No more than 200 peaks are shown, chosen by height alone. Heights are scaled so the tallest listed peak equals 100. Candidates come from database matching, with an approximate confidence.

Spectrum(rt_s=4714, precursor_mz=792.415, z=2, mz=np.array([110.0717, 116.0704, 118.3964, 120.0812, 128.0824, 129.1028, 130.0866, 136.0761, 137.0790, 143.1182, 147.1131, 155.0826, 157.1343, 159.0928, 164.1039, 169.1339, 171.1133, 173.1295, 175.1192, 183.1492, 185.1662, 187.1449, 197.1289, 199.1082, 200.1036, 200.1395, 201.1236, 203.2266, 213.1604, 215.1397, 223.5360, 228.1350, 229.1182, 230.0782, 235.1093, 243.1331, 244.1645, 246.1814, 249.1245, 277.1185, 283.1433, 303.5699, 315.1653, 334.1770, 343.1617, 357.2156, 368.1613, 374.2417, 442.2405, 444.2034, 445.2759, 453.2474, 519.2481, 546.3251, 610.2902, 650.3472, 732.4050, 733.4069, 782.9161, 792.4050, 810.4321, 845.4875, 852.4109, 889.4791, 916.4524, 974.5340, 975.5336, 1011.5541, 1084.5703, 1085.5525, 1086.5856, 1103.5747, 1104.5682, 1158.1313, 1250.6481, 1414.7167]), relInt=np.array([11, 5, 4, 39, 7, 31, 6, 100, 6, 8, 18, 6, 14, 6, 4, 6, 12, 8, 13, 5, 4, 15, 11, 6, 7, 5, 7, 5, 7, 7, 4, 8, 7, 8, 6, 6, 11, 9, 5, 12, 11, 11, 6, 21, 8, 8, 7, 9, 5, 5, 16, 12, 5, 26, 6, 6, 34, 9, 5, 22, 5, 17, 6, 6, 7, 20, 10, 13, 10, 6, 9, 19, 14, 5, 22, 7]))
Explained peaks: y1 147.11 | y2 246.18 | y3 374.24 | y4 445.28 | y5 546.33 | y6 732.41 | y7 845.49 | y8 974.53 | y9 1103.57 | y10 1250.65 | b2 171.11 | b3 334.18 | b5 610.29 | b7 852.41 | y1-H2O 129.10 | y1-NH3 130.09 | y3-NH3 357.22 | a2 143.12 | p++ 792.41 | internal-AQ 200.10 | internal-QV-CO 200.14 | internal-EL-CO 215.14 | internal-QV 228.14 | internal-EL 243.13 | internal-FE-CO 249.12 | internal-FE 277.12 | internal-GYF 368.16 | internal-FEEL 519.25 | Imm-F 120.08 | Imm-Y 136.08 | Imm-W 159.09 | Imm-Y isotope 137.08 | y6 isotope 733.41 | y8 isotope 975.53 | y9 isotope 1104.57
Best match: LGYFEELWTAQVK
ID confidence: very likely
Monoisotopic mass: 1582.8031 Da

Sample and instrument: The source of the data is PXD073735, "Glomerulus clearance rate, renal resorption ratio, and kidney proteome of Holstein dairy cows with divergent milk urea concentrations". Material from Bos taurus was analysed. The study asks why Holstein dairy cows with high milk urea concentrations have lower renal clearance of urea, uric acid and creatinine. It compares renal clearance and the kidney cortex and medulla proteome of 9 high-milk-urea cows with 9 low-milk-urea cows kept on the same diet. Sample details: strain: German Holstein; material: kidney cortex and medulla; medium: total mixed ration, 15% crude protein. Digestion protease: trypsin. The data come from Q Exactive HF.